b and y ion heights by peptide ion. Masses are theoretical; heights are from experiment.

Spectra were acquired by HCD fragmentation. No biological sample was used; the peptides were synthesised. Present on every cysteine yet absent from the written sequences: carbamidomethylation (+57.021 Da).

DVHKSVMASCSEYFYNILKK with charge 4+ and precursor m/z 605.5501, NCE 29
- 147.113(96%) "y1"
- 215.103(26%) "b2"
- 275.208(32%) "y2"
- 333.682(11%) "b6^2"
- 352.162(26%) "b3"
- 388.292(38%) "y3"
- 389.745(23%) "y6^2"
- 399.202(28%) "b7^2"
- 434.721(21%) "b8^2"
- 463.279(24%) "y7^2"
- 478.237(17%) "b9^2"
- 480.257(13%) "b4"
- 488.911(10%) "y11^3"
- 501.376(15%) "y4"
- 544.811(32%) "y8^2"
- 567.289(32%) "b5"
- 601.768(16%) "b11^2"
- 615.419(63%) "y5"
- 652.848(36%) "y10^2"
- 666.290(57%) "b12^2"
- 732.863(46%) "y11^2"
- 735.699(53%) "y18^3"
- 747.821(25%) "b13^2"
- 776.379(87%) "y12^2"
- 778.482(100%) "y6"
- 797.397(17%) "b7"
- 811.898(88%) "y13^2"
- 821.355(17%) "b14^2"
- 868.435(14%) "b8"
- 877.418(27%) "y14^2"
- 925.551(61%) "y7"
- 1088.614(30%) "y8"
- 1304.688(12%) "y10"

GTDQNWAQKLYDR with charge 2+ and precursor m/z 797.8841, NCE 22
- 175.119(52%) "y1"
- 290.146(14%) "y2"
- 402.162(4%) "b4"
- 453.209(35%) "y3"
- 516.205(11%) "b5"
- 566.293(35%) "y4"
- 597.307(10%) "y9^2"
- 653.315(4%) "b11^2"
- 661.336(100%) "y10^2"
- 694.388(21%) "y5"
- 702.284(12%) "b6"
- 718.849(37%) "y11^2"
- 769.373(11%) "y12^2"
- 822.447(28%) "y6"
- 893.484(33%) "y7"
- 901.380(9%) "b8"
- 1079.563(15%) "y8"
- 1142.559(16%) "b10"
- 1193.606(10%) "y9"
- 1420.649(30%) "b12"

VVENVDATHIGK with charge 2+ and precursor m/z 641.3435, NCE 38
- 147.113(38%) "y1"
- 199.144(100%) "b2"
- 204.134(44%) "y2"
- 317.218(39%) "y3"
- 328.187(15%) "b3"
- 442.230(17%) "b4"
- 454.277(62%) "y4"
- 542.275(7%) "y10^2"
- 555.325(28%) "y5"
- 626.362(39%) "y6"
- 741.389(67%) "y7"
- 840.457(25%) "y8"
- 954.500(30%) "y9"
- 1083.543(34%) "y10"

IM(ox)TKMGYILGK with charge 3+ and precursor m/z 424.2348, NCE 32
- 147.113(35%) "y1"
- 159.113(2%) "y3^2"
- 204.134(100%) "y2"
- 215.655(1%) "y4^2"
- 245.638(1%) "b4^2"
- 261.127(11%) "b2"
- 317.218(80%) "y3"
- 362.174(4%) "b3"
- 421.201(3%) "b7^2"
- 430.302(27%) "y4"
- 455.265(15%) "y8^2"
- 490.269(9%) "b4"
- 505.789(11%) "y9^2"
- 534.285(3%) "b9^2"
- 579.307(40%) "y10^2"
- 593.366(5%) "y5"
- 621.310(3%) "b5"
- 650.387(43%) "y6"
- 678.331(4%) "b6"
- 781.428(67%) "y7"
- 841.395(20%) "b7"
- 909.523(17%) "y8"
- 954.479(6%) "b8"
- 1010.570(4%) "y9"

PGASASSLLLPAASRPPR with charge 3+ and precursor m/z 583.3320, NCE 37
- 155.081(97%) "b2"
- 175.119(61%) "y1"
- 226.119(67%) "b3"
- 272.172(10%) "y2"
- 313.151(15%) "b4"
- 369.224(11%) "y3"
- 426.246(48%) "y8^2"
- 482.788(20%) "y9^2"
- 539.330(30%) "y10^2"
- 639.388(24%) "y12^2"
- 682.904(47%) "y13^2"
- 683.395(48%) "y6"
- 718.423(40%) "y14^2"
- 761.939(64%) "y15^2"
- 797.457(16%) "y16^2"
- 825.968(100%) "y17^2"
- 851.485(64%) "y8"
- 964.569(13%) "y9"

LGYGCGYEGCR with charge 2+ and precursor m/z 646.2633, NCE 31
- 171.113(9%) "b2"
- 175.119(9%) "y1"
- 334.176(5%) "b3"
- 335.150(2%) "y2"
- 391.198(5%) "b4"
- 392.171(25%) "y3"
- 451.168(10%) "y7^2"
- 479.679(4%) "y8^2"
- 521.214(22%) "y4"
- 561.211(13%) "y9^2"
- 589.721(6%) "y10^2"
- 684.277(17%) "y5"
- 741.298(62%) "y6"
- 901.329(39%) "y7"
- 958.351(100%) "y8"
- 1121.414(14%) "y9"
- 1178.435(31%) "y10"

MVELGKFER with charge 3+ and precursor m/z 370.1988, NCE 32
- 175.119(50%) "y1"
- 226.119(4%) "y3^2"
- 231.116(9%) "b2"
- 290.166(9%) "y4^2"
- 304.162(25%) "y2"
- 318.677(26%) "y5^2"
- 360.159(2%) "b3"
- 375.219(29%) "y6^2"
- 439.740(10%) "y7^2"
- 451.230(90%) "y3"
- 489.274(7%) "y8^2"
- 579.325(15%) "y4"
- 636.346(100%) "y5"
- 749.430(43%) "y6"
- 878.473(12%) "y7"

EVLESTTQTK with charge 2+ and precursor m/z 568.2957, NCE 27
- 147.113(4%) "y1"
- 229.118(48%) "b2"
- 248.160(9%) "y2"
- 289.661(1%) "y5^2"
- 333.177(1%) "y6^2"
- 342.202(10%) "b3"
- 376.219(5%) "y3"
- 397.698(2%) "y7^2"
- 454.240(24%) "y8^2"
- 471.245(5%) "b4"
- 477.267(14%) "y4"
- 503.774(2%) "y9^2"
- 558.277(1%) "b5"
- 578.314(22%) "y5"
- 659.325(1%) "b6"
- 665.346(100%) "y6"
- 760.372(1%) "b7"
- 794.389(69%) "y7"
- 907.473(70%) "y8"
- 989.479(1%) "b9"
- 1006.542(1%) "y9"

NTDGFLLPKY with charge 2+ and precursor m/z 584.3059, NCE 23
- 182.081(4%) "y1"
- 216.098(34%) "b2"
- 310.176(7%) "y2"
- 331.125(3%) "b3"
- 388.146(3%) "b4"
- 407.229(100%) "y3"
- 476.761(1%) "y8^2"
- 493.769(1%) "b9^2"
- 520.313(23%) "y4"
- 527.284(7%) "y9^2"
- 535.215(6%) "b5"
- 633.397(16%) "y5"
- 648.299(11%) "b6"
- 761.383(19%) "b7"
- 780.465(5%) "y6"
- 837.487(20%) "y7"
- 858.436(2%) "b8"
- 952.514(59%) "y8"
- 986.531(1%) "b9"
- 1053.562(4%) "y9"

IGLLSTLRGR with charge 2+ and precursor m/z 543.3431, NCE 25
- 171.113(19%) "b2"
- 175.119(44%) "y1"
- 232.140(41%) "y2"
- 284.197(100%) "b3"
- 345.206(21%) "y6^2"
- 397.281(33%) "b4"
- 401.748(27%) "y7^2"
- 458.290(52%) "y8^2"
- 486.801(46%) "y9^2"
- 585.361(44%) "b6"
- 602.373(10%) "y5"
- 689.405(80%) "y6"
- 802.489(18%) "y7"
- 854.546(27%) "b8"
- 911.567(16%) "b9"
- 972.595(11%) "y9"

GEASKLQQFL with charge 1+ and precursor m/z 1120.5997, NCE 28
- 187.071(5%) "b2"
- 258.108(5%) "b3"
- 345.140(25%) "b4"
- 407.229(5%) "y3"
- 473.235(27%) "b5"
- 535.287(8%) "y4"
- 586.320(100%) "b6"
- 714.378(84%) "b7"
- 776.466(19%) "y6"
- 842.437(75%) "b8"
- 863.499(17%) "y7"
- 934.536(17%) "y8"
- 989.505(64%) "b9"

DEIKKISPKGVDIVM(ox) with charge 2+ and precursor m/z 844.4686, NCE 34
- 166.053(85%) "y1"
- 245.077(100%) "b2"
- 265.122(83%) "y2"
- 358.161(22%) "b3"
- 378.206(6%) "y3"
- 486.256(4%) "b4"
- 493.233(5%) "y4"
- 520.311(12%) "b9^2"
- 548.822(4%) "b10^2"
- 598.356(22%) "b11^2"
- 601.844(2%) "y11^2"
- 614.351(33%) "b5"
- 649.323(5%) "y6"
- 655.869(60%) "b12^2"
- 665.892(10%) "y12^2"
- 712.411(56%) "b13^2"
- 722.434(6%) "y13^2"
- 727.435(46%) "b6"
- 761.946(36%) "b14^2"
- 777.417(8%) "y7"
- 786.955(2%) "y14^2"
- 814.467(31%) "b7"
- 874.470(27%) "y8"
- 961.502(30%) "y9"
- 1039.615(6%) "b9"
- 1074.586(23%) "y10"
- 1096.636(3%) "b10"
- 1195.704(11%) "b11"
- 1202.681(21%) "y11"
- 1310.731(12%) "b12"
- 1330.776(4%) "y12"
- 1423.816(6%) "b13"

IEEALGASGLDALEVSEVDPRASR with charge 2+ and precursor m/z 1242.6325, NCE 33
- 175.119(2%) "y1"
- 243.134(3%) "b2"
- 333.188(2%) "y3"
- 372.177(3%) "b3"
- 443.214(5%) "b4"
- 556.298(1%) "b5"
- 586.342(100%) "y5"
- 684.356(3%) "b7"
- 701.369(1%) "y6"
- 714.876(7%) "y13^2"
- 771.388(2%) "b8"
- 772.389(1%) "y14^2"
- 800.437(2%) "y7"
- 828.410(1%) "b9"
- 857.442(1%) "y16^2"
- 941.494(2%) "b10"
- 1016.512(1%) "y9"
- 1056.521(2%) "b11"
- 1057.048(1%) "y21^2"
- 1115.580(1%) "y10"
- 1121.569(1%) "y22^2"
- 1127.558(2%) "b12"
- 1240.642(2%) "b13"
- 1369.685(1%) "b14"
- 1428.744(4%) "y13"
- 1898.923(2%) "b19"
- 1928.967(1%) "y19"

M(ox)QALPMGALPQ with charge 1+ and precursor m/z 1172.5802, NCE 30
- 244.129(40%) "y2"
- 276.101(36%) "b2"
- 347.138(100%) "b3"
- 357.213(11%) "y3"
- 460.222(53%) "b4"
- 713.365(46%) "y7"
- 745.337(8%) "b7"
- 816.374(45%) "b8"
- 826.449(7%) "y8"
- 929.458(22%) "b9"